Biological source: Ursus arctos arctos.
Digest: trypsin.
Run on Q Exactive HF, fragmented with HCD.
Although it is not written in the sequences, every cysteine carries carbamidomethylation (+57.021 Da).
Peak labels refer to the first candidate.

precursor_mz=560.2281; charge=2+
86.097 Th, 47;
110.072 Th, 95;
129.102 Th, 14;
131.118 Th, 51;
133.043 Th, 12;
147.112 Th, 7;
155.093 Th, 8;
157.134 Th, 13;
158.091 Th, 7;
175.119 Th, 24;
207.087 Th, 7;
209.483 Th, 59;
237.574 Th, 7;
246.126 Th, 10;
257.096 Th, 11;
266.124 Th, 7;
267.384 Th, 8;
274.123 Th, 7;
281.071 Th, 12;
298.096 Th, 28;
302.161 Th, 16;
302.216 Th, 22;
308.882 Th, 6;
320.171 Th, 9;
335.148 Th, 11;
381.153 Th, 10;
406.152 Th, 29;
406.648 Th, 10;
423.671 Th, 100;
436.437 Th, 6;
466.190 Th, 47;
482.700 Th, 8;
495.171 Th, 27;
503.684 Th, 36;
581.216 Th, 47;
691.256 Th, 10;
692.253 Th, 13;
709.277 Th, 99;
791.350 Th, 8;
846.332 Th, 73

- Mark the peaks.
  175.119 [y1] | 335.148 [y2] | 466.190 [y3] | 581.216 [y4] | 709.277 [y5] | 846.332 [y6] | 423.671 [y6++] | 503.684 [y7++] | 274.123 [b2] | 158.091 [y1-NH3] | 692.253 [y5-NH3] | 495.171 [y7-NH3++] | 246.126 [a2] | 266.124 [internal HQ] | 298.096 [internal CH] | 381.153 [internal HQD] | 86.097 [Imm-L/I] | 110.072 [Imm-H] | 133.043 [Imm-C(cam)]

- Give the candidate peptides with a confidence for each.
  - LCHQDMCR [99%]

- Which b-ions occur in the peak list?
  b2.

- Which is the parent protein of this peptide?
  Complement C3 (C3, A0A452SFT3, Ursus americanus), residues 1510 to 1517; number of other genes with the same peptide: 1.

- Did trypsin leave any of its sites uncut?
  It has none.

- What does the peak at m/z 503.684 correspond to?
  m/z 503.684 = y7++; the last 7 residues (CHQDMCR), charge 2+.